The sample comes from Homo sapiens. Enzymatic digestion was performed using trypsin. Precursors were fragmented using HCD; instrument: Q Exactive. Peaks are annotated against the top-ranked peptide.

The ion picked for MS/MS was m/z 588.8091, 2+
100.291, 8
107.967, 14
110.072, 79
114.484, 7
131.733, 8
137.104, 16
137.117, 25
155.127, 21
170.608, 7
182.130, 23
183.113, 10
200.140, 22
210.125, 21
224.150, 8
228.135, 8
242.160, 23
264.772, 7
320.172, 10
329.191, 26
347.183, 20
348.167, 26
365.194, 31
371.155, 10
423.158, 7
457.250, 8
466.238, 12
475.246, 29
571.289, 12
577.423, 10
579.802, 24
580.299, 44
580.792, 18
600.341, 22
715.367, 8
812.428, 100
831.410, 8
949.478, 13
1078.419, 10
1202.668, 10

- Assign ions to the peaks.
  m/z 155.127: y1
m/z 242.160: y2
m/z 329.191: y3
m/z 600.341: y6
m/z 715.367: y7
m/z 812.428: y8
m/z 949.478: y9
m/z 475.246: y9^2+
m/z 228.135: b2
m/z 365.194: b3
m/z 137.117: y1-H2O
m/z 224.150: y2-H2O
m/z 466.238: y9-H2O^2+
m/z 210.125: b2-H2O
m/z 347.183: b3-H2O
m/z 348.167: b3-NH3
m/z 831.410: b8-NH3
m/z 200.140: a2
m/z 579.802: parent-H2O^2+
m/z 580.299: parent-NH3^2+
m/z 371.155: int(PDTG)
m/z 110.072: Imm-H

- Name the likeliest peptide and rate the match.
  {"QVHPDTGISSK(+8)": 0.99}